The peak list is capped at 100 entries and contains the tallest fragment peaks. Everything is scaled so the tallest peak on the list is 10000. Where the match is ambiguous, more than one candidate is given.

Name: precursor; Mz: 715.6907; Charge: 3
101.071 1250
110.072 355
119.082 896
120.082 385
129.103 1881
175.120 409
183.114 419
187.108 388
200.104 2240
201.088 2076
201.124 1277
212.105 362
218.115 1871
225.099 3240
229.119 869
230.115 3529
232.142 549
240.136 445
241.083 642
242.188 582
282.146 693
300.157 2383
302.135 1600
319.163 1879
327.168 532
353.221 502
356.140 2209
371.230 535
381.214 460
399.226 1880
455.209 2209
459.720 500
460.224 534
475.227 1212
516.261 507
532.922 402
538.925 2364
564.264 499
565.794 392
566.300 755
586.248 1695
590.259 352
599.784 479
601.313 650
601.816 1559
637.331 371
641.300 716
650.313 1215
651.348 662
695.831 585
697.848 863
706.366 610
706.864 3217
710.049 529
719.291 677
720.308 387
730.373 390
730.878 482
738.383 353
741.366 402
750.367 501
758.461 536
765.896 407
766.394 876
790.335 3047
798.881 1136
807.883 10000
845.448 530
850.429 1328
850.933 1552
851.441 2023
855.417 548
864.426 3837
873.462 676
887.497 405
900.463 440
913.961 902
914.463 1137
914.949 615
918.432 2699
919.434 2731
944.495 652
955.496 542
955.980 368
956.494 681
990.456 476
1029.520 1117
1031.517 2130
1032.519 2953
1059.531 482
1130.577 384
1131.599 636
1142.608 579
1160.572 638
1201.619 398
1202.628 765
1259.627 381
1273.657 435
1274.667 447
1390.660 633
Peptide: SHMVMPHGIHATISDLVTQA
Confidence: very strong
Elemental formula: C92H149N27O28S2
Calculated mass: 2144.0507 Da
Precursor mass error: -0.2 ppm
Matched intensity: 39%
Bond coverage: 13 of 19
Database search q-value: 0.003
Neutral mass: 2144.050 Da
Residues the ladder does not order: P6-H10, I13-S14, Q19-A20
Annotation:
- 101.07: immonium Q
- 110.07: immonium H
- 200.10: y2-H2O
- 201.09: y2-NH3
- 218.12: y2
- 225.10: b2
- 302.14: y3-NH3
- 319.16: y3
- 356.14: b3
- 455.21: b4
- 564.26: b10^2
- 586.25: b5
- 599.78: b11^2
- 641.30: b12-H2O^2
- 650.31: b12^2
- 697.85: b13-H2O^2
- 741.37: b14-H2O^2
- 750.37: b14^2
- 798.88: b15-H2O^2
- 807.88: b15^2
- 855.42: b16-H2O^2
- 864.43: b16^2
- 913.96: b17^2
- 914.46: b17^2 iso1
- 1029.52: y19^2

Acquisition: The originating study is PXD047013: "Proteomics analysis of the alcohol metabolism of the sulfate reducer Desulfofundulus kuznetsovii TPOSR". Derived from Desulfofundulus sp. TPOSR. Conditions of this sample: strain: TPOSR (DSM 110707); genome: GCF_011393055.1; material: cells; treatment: lactate (20 mM) as electron donor; time: mid-exponential phase. Enzyme used for proteolysis: trypsin. Which instrument and fragmentation? Orbitrap Exploris 480 and HCD.